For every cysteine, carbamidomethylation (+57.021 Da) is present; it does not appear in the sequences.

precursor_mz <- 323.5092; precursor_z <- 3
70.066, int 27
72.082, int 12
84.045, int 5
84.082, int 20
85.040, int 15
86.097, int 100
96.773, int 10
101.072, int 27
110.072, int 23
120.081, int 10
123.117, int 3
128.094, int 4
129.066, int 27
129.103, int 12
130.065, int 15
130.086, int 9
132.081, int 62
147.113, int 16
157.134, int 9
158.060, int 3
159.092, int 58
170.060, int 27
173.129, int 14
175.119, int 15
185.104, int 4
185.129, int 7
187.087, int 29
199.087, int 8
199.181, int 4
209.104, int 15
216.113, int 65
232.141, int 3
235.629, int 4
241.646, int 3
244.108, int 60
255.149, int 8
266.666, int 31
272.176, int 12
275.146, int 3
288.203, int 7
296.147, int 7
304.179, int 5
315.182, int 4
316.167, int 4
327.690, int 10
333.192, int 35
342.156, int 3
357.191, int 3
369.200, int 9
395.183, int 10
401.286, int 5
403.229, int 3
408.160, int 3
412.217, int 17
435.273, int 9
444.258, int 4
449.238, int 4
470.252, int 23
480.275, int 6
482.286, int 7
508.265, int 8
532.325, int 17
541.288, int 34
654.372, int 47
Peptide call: AGWLAHWK
Match confidence: almost certain, 99%
Explained intensity: 61%
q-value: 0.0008
Measured neutral mass: 967.506 Da
Cleavage: one end was not made by the enzyme
Order not shown by the fragments: none
Identified fragments: 84.082 = immonium K-NH3, 86.097 = immonium L/I, 101.072 = a2, 110.072 = immonium H, 129.066 = b2, 129.103 = y1-H2O, 130.086 = y1-NH3, 147.113 = y1, 157.134 = int. LA-CO, 159.092 = immonium W, 185.129 = int. LA, 209.104 = int. AH, 216.113 = int. GW-CO, 235.629 = y3 2+, 244.108 = int. GW, 315.182 = y2-H2O, 316.167 = y2-NH3, 327.690 = y5 2+, 333.192 = y2, 357.191 = int. GWL, 395.183 = int. AHW, 412.217 = y6-NH3 2+, 449.238 = y7 2+, 470.252 = y3, 508.265 = int. WLAH, 541.288 = y4, 654.372 = y5

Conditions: Protease used: trypsin. How were the spectra acquired? On Q Exactive, using HCD.